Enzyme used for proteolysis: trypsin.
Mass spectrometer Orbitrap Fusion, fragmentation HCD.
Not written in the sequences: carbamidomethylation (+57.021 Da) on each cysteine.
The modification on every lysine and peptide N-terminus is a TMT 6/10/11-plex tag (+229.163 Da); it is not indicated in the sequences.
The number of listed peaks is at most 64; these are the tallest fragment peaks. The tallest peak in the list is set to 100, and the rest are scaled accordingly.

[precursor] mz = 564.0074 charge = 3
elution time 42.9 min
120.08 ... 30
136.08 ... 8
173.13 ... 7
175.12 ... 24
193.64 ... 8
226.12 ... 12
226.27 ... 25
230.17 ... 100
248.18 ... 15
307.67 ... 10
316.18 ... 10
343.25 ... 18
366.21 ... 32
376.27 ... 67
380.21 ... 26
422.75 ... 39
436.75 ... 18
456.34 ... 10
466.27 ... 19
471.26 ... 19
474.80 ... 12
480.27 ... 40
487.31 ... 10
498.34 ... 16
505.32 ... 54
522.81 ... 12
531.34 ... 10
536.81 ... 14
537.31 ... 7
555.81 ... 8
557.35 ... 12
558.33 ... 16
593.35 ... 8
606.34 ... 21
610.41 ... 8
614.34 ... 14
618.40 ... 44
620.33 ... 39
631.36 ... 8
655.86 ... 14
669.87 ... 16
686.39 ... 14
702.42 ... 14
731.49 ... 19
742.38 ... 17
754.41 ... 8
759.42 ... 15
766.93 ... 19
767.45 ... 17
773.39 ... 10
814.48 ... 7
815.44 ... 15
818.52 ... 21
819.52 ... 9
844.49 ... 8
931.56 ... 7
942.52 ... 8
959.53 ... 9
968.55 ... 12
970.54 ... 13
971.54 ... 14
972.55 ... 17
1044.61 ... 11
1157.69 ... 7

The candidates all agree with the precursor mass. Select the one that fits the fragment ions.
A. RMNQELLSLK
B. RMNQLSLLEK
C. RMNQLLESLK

Answer: B, RMNQLSLLEK. Matches among the b and y ions: 6 for A, 15 for B and 8 for C.

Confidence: 99%
Peak identities: {"b1²⁺": 193.64, "intact tag": 230.17, "b3-NH3²⁺": 307.67, "b3²⁺": 316.18, "y1": 376.27, "b4²⁺": 380.21, "b5²⁺": 436.75, "b6-H2O²⁺": 471.26, "b6²⁺": 480.27, "y2-H2O": 487.31, "y2": 505.32, "b7²⁺": 536.81, "precursor-NH3³⁺": 558.33, "b8²⁺": 593.35, "b3-NH3": 614.34, "y3": 618.40, "b3": 631.36, "y4": 731.49, "b4-NH3": 742.38, "b4": 759.42, "y5": 818.52, "b6-NH3": 942.52, "b6": 959.53}